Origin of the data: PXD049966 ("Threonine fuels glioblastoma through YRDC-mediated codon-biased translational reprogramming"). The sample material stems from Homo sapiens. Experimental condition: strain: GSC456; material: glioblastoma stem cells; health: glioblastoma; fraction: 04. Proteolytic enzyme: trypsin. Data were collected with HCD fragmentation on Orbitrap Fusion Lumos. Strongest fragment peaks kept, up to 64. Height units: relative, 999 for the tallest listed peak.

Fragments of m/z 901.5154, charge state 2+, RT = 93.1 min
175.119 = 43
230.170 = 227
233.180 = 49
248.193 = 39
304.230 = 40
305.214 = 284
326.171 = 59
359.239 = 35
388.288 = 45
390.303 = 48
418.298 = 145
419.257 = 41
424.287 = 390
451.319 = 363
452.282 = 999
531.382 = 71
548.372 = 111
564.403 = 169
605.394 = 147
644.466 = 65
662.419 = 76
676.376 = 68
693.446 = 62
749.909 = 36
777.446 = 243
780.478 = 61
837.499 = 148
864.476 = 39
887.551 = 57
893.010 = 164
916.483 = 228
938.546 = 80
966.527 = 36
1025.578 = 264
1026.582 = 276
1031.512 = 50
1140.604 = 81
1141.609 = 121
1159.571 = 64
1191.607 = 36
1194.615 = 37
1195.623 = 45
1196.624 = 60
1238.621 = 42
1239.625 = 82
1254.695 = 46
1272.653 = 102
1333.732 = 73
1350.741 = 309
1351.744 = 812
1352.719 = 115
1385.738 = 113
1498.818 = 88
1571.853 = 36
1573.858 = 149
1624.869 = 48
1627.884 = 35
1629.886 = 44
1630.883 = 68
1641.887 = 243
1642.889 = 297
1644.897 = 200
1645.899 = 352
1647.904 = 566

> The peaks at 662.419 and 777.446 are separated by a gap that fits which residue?
A difference of 115.027 is observed; it matches aspartate (D), residue mass 115.027.

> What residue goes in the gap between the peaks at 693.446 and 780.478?
Gap 87.032: serine (S), residue mass 87.032.

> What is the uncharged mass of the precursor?
Taking the proton mass 1.00728 off the m/z and then multiplying by 2 gives 1801.016 Da.

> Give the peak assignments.
451.32 y1+ +K[+304.2071], 564.40 y2+ +L, 693.45 y3+ +E, 780.48 y4+ +S, 837.50 y5+ +G, 419.26 y5++, 938.55 y6+ +T, 1025.58 y7+ +S, 1140.60 y8+ +D, 1350.74 y10+ +PL, 452.28 b1+ +[+304.2071]-F, 662.42 b3+ +PL, 777.45 b4+ +D, 864.48 b5+ +S, 1238.62 b9+, 424.29 a1+, 326.17 PLD internal, 305.21 whole tag, 1026.58 y7+ M+1

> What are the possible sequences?
[+304.2071]-FPLDSTGSELK[+304.2071]
Confidence: 99%

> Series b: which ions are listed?
b1, b3, b4, b5 and b9.

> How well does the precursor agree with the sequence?
The mass error is +2.4 ppm, as the calculated m/z is 901.5132.

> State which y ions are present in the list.
y1, y2, y3, y4, y5, y6, y7, y8 and y10.